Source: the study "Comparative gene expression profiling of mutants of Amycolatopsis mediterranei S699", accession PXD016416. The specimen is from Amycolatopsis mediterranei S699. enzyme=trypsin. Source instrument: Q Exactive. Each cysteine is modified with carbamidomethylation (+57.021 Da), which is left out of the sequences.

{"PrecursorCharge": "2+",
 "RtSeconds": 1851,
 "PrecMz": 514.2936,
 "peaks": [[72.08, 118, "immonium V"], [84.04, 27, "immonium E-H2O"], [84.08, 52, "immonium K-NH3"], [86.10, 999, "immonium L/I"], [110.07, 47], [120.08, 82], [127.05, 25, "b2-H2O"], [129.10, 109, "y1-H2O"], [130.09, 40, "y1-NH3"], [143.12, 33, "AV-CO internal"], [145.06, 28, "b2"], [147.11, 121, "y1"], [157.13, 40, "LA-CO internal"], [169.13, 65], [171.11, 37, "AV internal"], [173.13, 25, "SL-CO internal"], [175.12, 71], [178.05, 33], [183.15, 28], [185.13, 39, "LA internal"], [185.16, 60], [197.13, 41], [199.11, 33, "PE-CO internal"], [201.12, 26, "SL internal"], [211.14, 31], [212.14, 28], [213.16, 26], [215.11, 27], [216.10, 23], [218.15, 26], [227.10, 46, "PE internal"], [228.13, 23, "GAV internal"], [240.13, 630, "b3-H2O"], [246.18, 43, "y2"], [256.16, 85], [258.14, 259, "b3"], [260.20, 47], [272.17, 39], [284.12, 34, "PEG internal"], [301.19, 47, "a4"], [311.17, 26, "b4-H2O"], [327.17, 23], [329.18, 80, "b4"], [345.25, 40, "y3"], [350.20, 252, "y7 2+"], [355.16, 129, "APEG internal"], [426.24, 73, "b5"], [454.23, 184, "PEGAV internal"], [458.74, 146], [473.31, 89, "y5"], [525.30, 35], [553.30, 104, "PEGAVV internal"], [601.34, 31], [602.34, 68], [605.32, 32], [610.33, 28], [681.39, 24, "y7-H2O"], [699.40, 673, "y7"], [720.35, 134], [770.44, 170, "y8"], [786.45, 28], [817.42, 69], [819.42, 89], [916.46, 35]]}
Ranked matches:
#1 GSLAPEGAVVK, 99%
Mods: none; Monoisotopic mass: 1026.5710 Da; Explained intensity: 76%; Bonds covered: 8 of 10; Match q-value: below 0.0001; Source protein: Dihydroxy-acid dehydratase (ilvD, A0A9R0P4I8); Protein positions: 391-401; Organism: Amycolatopsis mediterranei